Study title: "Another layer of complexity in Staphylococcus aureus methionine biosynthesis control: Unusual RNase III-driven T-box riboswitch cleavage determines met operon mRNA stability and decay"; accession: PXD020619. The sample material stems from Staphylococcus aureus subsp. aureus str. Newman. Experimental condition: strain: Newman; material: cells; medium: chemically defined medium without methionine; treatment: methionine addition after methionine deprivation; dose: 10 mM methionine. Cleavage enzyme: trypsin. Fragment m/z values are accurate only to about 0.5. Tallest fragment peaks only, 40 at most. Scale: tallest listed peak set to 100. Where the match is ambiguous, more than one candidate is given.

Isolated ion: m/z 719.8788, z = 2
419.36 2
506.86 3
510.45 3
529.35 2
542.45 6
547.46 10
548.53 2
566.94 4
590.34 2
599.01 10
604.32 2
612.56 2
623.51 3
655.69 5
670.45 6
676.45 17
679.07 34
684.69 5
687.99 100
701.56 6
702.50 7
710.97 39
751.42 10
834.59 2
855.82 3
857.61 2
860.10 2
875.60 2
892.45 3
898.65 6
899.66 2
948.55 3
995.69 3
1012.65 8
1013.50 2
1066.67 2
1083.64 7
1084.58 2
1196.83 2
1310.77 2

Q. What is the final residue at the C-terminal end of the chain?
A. Lysine, K.

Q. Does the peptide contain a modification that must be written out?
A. Yes. On the peptide: oxidation on M8.

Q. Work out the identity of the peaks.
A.
547.46,y4
751.42,y6
898.65,y7
1012.65,y8
506.86,y8²⁺
1083.64,y9
542.45,y9²⁺
599.01,y10²⁺
655.69,y11²⁺
892.45,b8
529.35,y4-H2O
676.45,y5-H2O
995.69,y8-NH3
1066.67,y9-NH3
670.45,b6-H2O
875.60,b8-NH3
710.97,p-H2O²⁺
548.53,y4 13C
899.66,y7 13C
1013.50,y8 13C
1084.58,y9 13C

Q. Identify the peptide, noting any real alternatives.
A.
1. ELLANFGM(ox)PFRK - very strong, 99%

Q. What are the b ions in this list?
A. b8.

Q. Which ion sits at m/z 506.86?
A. m/z: 506.86 | Ion: y8²⁺ | Description: the last 8 residues (NFGMPFRK), charge 2+